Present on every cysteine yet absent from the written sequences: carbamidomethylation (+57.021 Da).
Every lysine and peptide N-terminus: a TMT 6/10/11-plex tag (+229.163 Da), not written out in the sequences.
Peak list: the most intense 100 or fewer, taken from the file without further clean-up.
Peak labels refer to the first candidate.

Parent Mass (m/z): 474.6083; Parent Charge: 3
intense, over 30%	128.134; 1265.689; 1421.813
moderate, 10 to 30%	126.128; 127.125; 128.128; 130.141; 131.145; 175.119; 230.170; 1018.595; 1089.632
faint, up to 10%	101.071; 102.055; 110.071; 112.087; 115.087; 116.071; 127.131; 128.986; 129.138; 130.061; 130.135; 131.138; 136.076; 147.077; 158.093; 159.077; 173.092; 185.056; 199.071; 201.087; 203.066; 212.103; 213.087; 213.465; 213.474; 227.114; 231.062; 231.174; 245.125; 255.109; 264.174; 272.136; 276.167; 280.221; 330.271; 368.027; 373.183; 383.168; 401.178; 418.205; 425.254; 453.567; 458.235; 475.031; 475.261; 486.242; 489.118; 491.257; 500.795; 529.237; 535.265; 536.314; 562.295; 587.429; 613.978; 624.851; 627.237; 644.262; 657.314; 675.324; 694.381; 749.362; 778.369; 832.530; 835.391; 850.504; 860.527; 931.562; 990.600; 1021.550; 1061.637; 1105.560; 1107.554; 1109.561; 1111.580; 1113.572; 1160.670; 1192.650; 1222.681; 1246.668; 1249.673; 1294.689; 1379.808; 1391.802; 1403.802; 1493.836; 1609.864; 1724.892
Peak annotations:
mz,ion
175.119,y(1) +R
491.257,y(5)
562.295,y(6) +A
778.369,y(8) +SE
835.391,y(9) +G
587.429,b(1) +K
860.527,b(4) +GSE
931.562,b(5) +A
1018.595,b(6) +S
1089.632,b(7) +A
1160.670,b(8) +A
158.093,y(1)-17
245.125,y(2)-17
500.795,b(6)-18^2
536.314,b(7)-18^2
832.530,a(4)
990.600,a(6)
1061.637,a(7)
1421.813,precursor
102.055,imm E
112.087,imm R-17
230.170,cleaved tag
126.128,tag reporter
127.125,tag reporter
127.131,tag reporter
128.128,tag reporter
128.134,tag reporter
129.138,tag reporter
130.135,tag reporter
130.141,tag reporter
131.138,tag reporter
131.145,tag reporter
231.174,cleaved tag iso1
Proposed sequence: KGSEASAASR
Estimated probability: 99%
Mods: only the fixed ones; Elemental formula: C53[13C]8H106N16[15N]2O20; Monoisotopic mass: 1420.8040 Da; Mass error: -0.6 ppm; Backbone bonds with an ion: 8 of 9; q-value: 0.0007; Taxon: Homo sapiens; Measured neutral mass: 1420.803 Da; Stretches of unproven order: S3-E4

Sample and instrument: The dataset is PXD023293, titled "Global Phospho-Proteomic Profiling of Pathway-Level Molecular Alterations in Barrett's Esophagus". The specimen is from Homo sapiens. Conditions of this sample: material: esophageal biopsy; multiplexed: Barrett's esophagus, paired adjacent normal and non-Barrett's control biopsies. The protease here was trypsin. Data were collected on Q Exactive HF-X. Charge deconvolution was applied to those fragments whose charge was readable.